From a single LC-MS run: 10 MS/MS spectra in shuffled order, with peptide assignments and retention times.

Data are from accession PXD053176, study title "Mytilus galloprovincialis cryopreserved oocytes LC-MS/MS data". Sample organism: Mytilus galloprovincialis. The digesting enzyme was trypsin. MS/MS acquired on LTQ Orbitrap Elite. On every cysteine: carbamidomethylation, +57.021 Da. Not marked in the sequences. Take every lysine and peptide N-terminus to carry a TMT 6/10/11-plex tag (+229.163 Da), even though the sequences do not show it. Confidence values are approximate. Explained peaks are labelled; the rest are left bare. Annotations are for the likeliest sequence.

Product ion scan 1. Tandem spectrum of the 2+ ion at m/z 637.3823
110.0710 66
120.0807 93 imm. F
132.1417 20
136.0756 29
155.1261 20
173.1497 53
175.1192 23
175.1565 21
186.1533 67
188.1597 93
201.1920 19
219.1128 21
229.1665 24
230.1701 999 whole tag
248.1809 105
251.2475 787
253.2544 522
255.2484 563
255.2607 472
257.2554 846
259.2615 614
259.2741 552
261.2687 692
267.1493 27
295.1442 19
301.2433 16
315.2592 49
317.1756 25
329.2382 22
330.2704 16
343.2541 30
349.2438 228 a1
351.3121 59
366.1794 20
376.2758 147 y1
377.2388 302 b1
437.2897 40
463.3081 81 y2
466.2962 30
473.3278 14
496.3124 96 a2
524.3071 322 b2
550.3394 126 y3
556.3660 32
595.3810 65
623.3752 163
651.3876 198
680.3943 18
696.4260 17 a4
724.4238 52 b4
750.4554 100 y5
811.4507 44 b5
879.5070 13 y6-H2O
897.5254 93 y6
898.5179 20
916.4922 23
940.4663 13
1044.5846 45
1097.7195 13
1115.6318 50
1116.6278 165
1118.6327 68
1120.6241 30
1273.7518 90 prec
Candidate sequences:
#1 FFLSSSK | 0.95
RT: 113.7 min

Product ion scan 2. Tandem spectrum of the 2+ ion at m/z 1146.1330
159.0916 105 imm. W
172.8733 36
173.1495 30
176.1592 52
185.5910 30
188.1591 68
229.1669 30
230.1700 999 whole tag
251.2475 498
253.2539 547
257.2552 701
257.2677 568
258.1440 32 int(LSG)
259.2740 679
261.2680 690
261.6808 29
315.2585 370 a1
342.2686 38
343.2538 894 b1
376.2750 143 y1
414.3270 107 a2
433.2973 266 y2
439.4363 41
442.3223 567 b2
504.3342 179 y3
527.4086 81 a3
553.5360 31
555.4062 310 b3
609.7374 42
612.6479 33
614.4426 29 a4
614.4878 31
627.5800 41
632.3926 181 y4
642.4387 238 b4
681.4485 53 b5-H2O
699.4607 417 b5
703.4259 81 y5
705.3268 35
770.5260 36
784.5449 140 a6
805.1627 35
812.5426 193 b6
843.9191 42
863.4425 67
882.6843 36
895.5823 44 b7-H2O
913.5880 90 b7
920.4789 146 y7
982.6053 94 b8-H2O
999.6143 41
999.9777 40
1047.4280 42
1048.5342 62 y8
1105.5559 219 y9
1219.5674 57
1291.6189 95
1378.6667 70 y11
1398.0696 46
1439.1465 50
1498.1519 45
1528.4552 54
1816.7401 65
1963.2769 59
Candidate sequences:
#1 LVLSGITSWGQGCAQAGK | 0.99
RT: 151.7 min

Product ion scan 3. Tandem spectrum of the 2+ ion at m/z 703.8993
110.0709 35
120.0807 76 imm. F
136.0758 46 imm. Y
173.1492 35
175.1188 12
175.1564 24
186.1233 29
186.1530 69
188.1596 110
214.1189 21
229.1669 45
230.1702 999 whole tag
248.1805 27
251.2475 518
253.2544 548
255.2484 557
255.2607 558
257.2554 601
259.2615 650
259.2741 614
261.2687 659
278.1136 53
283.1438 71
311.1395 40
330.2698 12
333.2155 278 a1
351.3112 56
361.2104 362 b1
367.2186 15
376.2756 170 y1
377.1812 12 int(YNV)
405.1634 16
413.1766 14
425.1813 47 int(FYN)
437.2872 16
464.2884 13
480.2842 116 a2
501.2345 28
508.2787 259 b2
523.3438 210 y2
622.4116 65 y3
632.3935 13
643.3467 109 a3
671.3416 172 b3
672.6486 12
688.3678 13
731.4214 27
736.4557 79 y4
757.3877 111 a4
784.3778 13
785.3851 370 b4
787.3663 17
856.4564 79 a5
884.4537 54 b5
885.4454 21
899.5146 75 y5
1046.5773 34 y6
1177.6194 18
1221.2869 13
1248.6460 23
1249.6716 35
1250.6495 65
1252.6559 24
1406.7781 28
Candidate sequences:
#1 MFYNVFK | 0.99
RT: 146.4 min

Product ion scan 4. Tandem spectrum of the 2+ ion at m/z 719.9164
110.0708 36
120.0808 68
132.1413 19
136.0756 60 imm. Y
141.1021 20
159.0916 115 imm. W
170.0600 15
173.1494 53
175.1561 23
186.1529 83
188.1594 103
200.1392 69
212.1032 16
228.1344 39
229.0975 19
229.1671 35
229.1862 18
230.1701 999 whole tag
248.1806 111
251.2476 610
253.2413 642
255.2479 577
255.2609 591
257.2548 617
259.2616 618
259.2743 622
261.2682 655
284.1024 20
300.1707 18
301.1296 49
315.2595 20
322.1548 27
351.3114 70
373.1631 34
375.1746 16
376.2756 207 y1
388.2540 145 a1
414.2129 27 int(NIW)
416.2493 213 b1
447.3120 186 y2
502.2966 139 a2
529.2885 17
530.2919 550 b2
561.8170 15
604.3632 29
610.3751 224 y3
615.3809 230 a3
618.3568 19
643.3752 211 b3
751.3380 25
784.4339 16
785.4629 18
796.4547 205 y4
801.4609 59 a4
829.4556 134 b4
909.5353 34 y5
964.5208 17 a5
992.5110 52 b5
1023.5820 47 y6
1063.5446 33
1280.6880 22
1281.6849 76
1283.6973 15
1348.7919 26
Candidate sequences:
#1 WNIWYAK | 0.99
RT: 146.4 min

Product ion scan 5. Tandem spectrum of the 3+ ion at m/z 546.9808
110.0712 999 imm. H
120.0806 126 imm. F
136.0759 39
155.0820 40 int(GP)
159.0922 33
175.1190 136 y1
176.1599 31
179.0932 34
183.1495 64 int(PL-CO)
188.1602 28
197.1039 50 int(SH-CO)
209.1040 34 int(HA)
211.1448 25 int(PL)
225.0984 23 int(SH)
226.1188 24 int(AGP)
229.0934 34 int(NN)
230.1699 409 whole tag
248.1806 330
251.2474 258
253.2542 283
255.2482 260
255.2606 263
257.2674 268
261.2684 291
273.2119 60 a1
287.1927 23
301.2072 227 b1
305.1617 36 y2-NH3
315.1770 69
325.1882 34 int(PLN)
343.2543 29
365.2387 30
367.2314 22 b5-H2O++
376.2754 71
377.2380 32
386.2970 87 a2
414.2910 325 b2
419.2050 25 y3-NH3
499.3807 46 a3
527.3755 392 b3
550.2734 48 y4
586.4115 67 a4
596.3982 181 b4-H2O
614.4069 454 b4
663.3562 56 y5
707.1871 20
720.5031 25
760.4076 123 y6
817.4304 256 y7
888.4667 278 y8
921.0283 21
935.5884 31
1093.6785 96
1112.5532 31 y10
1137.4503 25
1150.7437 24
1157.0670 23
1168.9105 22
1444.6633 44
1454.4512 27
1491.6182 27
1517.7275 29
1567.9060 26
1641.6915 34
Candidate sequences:
#1 ALLSHAGPLNNFR | 0.99
RT: 106.9 min

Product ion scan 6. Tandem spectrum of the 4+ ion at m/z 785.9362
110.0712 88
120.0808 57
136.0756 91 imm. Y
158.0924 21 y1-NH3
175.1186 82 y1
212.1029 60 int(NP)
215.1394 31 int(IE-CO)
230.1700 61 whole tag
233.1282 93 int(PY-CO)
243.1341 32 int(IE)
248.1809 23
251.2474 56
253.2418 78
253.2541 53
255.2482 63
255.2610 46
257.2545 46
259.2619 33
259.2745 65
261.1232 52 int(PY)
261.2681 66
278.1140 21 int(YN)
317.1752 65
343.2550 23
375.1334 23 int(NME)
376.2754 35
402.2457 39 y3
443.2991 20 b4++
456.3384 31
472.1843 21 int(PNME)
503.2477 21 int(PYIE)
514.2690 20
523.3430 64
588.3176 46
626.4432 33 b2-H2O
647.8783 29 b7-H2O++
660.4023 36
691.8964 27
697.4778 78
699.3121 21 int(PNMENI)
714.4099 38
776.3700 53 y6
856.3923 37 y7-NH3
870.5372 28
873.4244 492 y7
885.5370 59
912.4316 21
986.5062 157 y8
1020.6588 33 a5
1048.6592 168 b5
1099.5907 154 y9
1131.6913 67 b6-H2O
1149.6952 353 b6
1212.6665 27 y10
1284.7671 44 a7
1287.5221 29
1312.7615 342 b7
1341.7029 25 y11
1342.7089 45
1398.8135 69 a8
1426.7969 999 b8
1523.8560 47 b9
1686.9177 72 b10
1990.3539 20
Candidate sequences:
#1 KGQLYTYNPYIEIIIPNMENIR | 0.99
RT: 173.7 min

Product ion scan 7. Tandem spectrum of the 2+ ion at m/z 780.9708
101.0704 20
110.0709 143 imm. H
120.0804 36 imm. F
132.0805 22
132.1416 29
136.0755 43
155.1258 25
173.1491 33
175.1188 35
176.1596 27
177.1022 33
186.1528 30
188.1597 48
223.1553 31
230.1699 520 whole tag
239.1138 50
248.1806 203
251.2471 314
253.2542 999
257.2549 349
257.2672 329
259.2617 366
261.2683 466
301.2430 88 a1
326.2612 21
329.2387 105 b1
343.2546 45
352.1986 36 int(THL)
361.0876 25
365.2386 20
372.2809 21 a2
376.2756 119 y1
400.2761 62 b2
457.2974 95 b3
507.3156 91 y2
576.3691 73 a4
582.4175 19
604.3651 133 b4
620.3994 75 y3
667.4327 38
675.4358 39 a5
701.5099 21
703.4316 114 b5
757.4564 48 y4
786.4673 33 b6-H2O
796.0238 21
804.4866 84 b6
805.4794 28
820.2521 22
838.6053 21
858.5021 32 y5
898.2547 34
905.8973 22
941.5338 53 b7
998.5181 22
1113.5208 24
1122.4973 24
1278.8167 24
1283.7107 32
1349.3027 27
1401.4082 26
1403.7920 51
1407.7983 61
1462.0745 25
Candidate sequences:
#1 VAGFVTHLMK | 0.99
RT: 125.9 min

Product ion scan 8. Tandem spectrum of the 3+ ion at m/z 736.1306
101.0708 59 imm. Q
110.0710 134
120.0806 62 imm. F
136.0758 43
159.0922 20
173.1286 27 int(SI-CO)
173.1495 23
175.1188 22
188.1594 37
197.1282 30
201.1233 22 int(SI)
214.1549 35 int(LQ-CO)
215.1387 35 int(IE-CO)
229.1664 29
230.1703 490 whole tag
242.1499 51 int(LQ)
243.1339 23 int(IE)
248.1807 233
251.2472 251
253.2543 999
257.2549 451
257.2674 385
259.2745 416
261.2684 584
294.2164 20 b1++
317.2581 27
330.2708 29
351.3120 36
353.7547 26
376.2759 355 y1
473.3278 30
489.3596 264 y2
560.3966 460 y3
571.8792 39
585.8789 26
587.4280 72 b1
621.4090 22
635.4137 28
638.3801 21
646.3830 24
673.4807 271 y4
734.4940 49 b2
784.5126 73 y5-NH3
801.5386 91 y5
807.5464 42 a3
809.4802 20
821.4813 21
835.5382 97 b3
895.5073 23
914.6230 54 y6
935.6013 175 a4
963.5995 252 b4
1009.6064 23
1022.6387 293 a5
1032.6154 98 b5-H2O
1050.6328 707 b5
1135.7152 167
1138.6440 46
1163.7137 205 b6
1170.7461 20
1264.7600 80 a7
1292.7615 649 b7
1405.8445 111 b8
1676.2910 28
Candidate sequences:
#1 KFTQSIELQIALK | 0.99
RT: 138.6 min

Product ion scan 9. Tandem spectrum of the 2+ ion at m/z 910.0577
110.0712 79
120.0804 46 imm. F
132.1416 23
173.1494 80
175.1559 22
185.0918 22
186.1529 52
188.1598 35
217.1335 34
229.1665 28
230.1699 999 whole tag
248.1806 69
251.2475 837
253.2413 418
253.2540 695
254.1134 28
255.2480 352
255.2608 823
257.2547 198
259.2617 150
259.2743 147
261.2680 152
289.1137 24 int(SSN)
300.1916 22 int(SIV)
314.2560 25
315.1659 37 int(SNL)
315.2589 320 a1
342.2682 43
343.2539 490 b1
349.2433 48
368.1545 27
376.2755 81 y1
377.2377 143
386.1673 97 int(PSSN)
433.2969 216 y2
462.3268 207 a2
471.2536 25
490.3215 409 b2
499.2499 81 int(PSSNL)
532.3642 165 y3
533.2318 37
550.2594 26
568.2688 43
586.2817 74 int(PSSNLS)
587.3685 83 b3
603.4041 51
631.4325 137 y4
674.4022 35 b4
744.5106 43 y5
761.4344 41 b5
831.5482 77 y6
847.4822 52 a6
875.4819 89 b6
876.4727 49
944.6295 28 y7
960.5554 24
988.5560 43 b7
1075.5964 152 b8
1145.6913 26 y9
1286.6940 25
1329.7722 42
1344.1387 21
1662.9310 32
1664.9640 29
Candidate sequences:
#1 LFPSSNLSIVVGK | 0.99
RT: 157.2 min

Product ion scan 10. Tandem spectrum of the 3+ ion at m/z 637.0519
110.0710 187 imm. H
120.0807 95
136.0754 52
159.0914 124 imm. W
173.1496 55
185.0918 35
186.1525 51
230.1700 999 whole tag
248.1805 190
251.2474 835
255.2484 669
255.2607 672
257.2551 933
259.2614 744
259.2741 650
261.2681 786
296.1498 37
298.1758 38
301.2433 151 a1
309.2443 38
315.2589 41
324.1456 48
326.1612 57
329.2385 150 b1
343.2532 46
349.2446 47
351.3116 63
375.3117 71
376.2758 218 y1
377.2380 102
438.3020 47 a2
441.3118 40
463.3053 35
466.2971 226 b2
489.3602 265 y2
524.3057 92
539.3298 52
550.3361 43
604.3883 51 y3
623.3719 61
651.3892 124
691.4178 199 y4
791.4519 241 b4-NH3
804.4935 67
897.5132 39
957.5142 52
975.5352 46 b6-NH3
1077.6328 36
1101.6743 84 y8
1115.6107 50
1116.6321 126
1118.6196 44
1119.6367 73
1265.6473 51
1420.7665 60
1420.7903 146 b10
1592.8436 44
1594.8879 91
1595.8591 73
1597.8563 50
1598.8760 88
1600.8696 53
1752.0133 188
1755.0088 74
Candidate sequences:
#1 VHWRPSIISDLK | 0.99
RT: 113.4 min